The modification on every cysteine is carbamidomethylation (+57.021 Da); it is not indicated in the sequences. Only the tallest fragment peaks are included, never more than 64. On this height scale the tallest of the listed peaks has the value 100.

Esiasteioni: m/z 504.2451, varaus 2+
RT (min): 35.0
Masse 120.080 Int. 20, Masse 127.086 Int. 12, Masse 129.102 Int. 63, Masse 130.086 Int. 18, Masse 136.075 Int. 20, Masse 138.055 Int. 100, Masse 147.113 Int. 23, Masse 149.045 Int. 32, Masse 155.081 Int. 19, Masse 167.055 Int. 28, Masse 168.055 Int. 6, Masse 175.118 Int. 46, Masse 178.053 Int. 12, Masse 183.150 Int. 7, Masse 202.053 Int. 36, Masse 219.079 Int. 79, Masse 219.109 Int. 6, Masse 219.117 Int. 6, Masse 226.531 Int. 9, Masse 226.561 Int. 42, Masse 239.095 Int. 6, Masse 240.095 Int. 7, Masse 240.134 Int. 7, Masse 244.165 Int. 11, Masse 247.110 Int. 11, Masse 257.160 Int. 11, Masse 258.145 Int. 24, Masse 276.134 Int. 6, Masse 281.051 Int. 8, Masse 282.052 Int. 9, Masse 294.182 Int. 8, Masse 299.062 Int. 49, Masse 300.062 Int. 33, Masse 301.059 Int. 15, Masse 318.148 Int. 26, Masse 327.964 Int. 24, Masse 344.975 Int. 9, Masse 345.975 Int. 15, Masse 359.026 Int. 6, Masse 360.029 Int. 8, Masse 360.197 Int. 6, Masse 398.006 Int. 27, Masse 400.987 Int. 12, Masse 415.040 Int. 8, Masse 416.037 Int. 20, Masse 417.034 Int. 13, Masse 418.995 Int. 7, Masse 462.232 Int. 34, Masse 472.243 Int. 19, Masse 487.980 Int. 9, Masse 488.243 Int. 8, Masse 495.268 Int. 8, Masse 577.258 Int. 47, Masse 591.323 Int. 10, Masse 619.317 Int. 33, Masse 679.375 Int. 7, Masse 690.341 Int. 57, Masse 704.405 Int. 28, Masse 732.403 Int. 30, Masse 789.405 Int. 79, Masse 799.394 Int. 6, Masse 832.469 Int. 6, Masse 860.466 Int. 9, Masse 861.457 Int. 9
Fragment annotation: 175.118: y1, 462.232: y4, 577.258: y5, 690.341: y6, 789.405: y7, 219.079: b2, 318.148: b3, 155.081: b2-CH4SO, 472.243: prec-CH4SO^2, 360.197: int. M(ox)VI
Candidates:
* AM(ox)VIDATDR (99%)
PTMs: oxidation on M2
Elemental formula: C40H70N12O16S
Calculated mass: 1006.4753 Da
Precursor error: +0.3 ppm
Explained intensity: 30%
Bonds covered: 5 of 8
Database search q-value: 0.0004
Protein match: Uncharacterized protein (Ferpe_1343, H9UD27)
Position in protein: 764-772
Organism: Fervidobacterium pennivorans
Measured neutral mass: 1006.476 Da

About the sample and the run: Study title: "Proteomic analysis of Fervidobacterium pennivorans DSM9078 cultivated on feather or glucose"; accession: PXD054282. Derived from Fervidobacterium pennivorans DSM 9078. Recorded for this sample: strain: DSM 9078; genome: CP003260. The protein sample was treated with trypsin for digestion. Instrument used: Orbitrap Exploris 480.